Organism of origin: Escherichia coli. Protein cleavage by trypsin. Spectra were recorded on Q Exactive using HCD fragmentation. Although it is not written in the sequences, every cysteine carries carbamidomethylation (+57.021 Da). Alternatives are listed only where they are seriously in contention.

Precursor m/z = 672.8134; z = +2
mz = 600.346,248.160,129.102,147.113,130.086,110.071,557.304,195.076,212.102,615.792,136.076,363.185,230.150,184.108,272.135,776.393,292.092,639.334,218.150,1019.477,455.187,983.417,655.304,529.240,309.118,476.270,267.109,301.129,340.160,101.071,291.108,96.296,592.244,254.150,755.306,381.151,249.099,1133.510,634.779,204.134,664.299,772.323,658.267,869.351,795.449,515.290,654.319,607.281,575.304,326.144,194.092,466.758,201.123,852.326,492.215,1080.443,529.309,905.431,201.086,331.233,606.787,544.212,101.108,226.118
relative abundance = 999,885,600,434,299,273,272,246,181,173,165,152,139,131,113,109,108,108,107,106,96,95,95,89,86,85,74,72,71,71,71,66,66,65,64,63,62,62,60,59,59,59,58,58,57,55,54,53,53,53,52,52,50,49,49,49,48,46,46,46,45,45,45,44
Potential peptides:
1. NPNNEHYLDTK (99%)
Calculated mass: 1343.6106 Da | Precursor error: +1.2 ppm | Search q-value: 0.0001 | Order taken from the database: none
Marked peaks: 248.160 is y2; 129.102 is y1-H2O; 147.113 is y1; 130.086 is y1-NH3; 110.071 is immonium H; 195.076 is b2-NH3; 212.102 is b2; 615.792 is y10++; 136.076 is immonium Y; 363.185 is y3; 230.150 is y2-H2O; 184.108 is a2; 776.393 is y6; 639.334 is y5; 1019.477 is y8; 455.187 is internal-PNNE; 529.240 is internal-HYLD; 309.118 is b3-NH3; 476.270 is y4; 267.109 is internal-EH; 301.129 is internal-HY; 592.244 is internal-PNNEH; 755.306 is internal-PNNEHY; 381.151 is internal-NEH; 249.099 is internal-EH-H2O; 1133.510 is y9; 664.299 is precursor-NH3++; 869.351 is b7; 607.281 is y10-NH3++; 326.144 is b3; 194.092 is b2-H2O; 852.326 is b7-NH3; 1080.443 is b9-NH3; 905.431 is y7; 606.787 is y10-H2O++; 544.212 is internal-NEHY; 101.108 is immonium K